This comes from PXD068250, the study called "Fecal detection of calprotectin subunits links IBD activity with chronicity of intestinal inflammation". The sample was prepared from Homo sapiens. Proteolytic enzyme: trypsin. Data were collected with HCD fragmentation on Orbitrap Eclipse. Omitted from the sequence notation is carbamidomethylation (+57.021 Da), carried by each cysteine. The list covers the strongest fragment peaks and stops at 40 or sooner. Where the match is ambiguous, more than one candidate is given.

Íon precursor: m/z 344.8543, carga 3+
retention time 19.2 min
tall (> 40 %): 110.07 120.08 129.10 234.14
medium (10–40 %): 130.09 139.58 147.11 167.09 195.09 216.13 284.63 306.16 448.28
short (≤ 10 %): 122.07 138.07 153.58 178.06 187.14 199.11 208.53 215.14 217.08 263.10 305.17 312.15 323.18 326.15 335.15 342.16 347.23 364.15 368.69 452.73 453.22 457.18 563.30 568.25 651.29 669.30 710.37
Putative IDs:
  KGHFDTLSK, probability 99%
Modifications: none | Molecular formula: C46H73N13O14 | Calculated mass: 1031.5400 Da | Precursor mass error: +1.0 ppm | Bonds covered: 7 of 8 | Species: Homo sapiens
Peak identities: y1 147.11; y2 234.14; y3 347.23; y4 448.28; y5 563.30; y6 710.37; y8^2 452.73; b3 323.18; y1-H2O 129.10; y1-NH3 130.09; y2-H2O 216.13; b3-H2O 305.17; b3-NH3 306.16; b3-NH3^2 153.58; b4-NH3 453.22; b5-NH3 568.25; b5-NH3^2 284.63; b6-NH3 669.30; b6-NH3^2 335.15; GH-CO internal 167.09; TL-CO internal 187.14; GH internal 195.09; TL internal 215.14; DT internal 217.08; FD internal 263.10; GHF internal 342.16; FDT internal 364.15; GHFD internal 457.18; Imm-H 110.07; Imm-F 120.08